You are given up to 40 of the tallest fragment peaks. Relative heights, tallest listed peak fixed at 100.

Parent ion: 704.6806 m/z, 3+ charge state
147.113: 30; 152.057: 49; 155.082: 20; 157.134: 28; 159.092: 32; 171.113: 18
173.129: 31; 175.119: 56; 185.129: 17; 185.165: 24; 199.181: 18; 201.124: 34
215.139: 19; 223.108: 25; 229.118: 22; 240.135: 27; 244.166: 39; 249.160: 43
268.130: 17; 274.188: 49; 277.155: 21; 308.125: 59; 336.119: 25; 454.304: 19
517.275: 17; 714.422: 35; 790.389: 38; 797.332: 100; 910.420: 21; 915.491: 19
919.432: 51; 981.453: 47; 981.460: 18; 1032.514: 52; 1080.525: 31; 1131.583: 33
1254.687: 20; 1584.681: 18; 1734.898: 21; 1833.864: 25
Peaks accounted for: 175.119 y1 +R | 274.188 y2 +V | 517.275 y4 +QD | 790.389 y6 +C[Carbamidomethyl]L | 919.432 y7 +E | 1032.514 y8 +L | 1131.583 y9 +V | 797.332 b6 | 910.420 b7 +L | 981.453 b8 +A | 1080.525 b9 +V | 157.134 int. LA-CO | 171.113 int. AV | 185.129 int. LA | 159.092 imm. W
Ranked matches:
1) [Carbamidomethyl]-HTWSNNLAVLEC[Carbamidomethyl]LQDVR | 50%
2) H[Carbamidomethyl]TWSNNLAVLEC[Carbamidomethyl]LQDVR | 15%
These differ only in where the modification sits.
Precursor neutral mass: 2111.020 Da

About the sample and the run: The specimen is from Mus musculus. The study asks how deficiency of insulin-degrading enzyme (IDE) affects protein homeostasis and the unfolded protein response in pancreatic beta cells. Islets from three IDE knockout and three wild-type non-obese diabetic (NOD) mice were compared by label-free proteomics, each sample injected three times. Islets (~100 per mouse) lysed in RIPA, ethanol-precipitated, reduced/alkylated (TCEP/CAA), trypsin digested; nanoLC on 50 cm C18 column, 180 min gradient, Q Exactive Plus, top-10 data-dependent HCD, triplicate injections. The sample: strain: NOD; material: pancreatic islets. Digestion enzyme: trypsin. Fragment m/z values are singly charged equivalents where a charge could be assigned, and as recorded otherwise.